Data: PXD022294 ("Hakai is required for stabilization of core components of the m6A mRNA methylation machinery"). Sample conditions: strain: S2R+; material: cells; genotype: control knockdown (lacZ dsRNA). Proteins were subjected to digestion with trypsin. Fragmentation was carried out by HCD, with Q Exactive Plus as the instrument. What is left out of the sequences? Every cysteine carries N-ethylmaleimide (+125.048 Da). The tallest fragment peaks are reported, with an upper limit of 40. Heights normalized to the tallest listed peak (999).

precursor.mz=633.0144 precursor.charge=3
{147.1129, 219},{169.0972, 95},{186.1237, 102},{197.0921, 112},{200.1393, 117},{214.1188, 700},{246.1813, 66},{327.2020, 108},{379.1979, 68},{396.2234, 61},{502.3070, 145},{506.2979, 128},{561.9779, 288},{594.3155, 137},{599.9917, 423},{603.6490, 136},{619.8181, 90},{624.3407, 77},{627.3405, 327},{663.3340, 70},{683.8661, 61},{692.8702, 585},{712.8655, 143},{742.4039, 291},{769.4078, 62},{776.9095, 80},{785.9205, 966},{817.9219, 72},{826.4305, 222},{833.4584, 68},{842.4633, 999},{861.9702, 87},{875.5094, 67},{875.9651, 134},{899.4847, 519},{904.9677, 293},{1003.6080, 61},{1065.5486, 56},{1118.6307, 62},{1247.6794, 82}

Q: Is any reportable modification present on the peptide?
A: No, none to report.

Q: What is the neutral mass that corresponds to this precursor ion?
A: Taking the proton mass 1.00728 off the m/z and then multiplying by 3 gives 1896.021 Da.

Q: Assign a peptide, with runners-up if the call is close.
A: {"VNLSVHEDKNRVPYVK": "99%"}

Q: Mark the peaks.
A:
| m/z | ion |
|---|---|
| 842.4633 | y14^2+ |
| 785.9205 | y13^2+ |
| 214.1188 | b2 |
| 692.8702 | y11^2+ |
| 899.4847 | y15^2+ |
| 599.9917 | y15^3+ |
| 627.3405 | parent-17^3+ |
| 742.4039 | y12^2+ |
| 561.9779 | y14^3+ |
| 826.4305 | b14^2+ |
| 147.1129 | y1 |
| 502.3070 | y8^2+ |
| 875.9651 | b15^2+ |
| 506.2979 | y4 |
| 197.0921 | b2-17 |
| 327.2020 | b3 |
| 186.1237 | a2 |
| 1247.6794 | y10 |
| 776.9095 | y13-18^2+ |
| 624.3407 | y10^2+ |
| 817.9219 | b14-17^2+ |
| 833.4584 | y14-18^2+ |
| 875.5094 | y7 |
| 246.1813 | y2 |
| 1118.6307 | y9 |
| 1003.6080 | y8 |
| 683.8661 | y11-18^2+ |
| 396.2234 | b4-18 |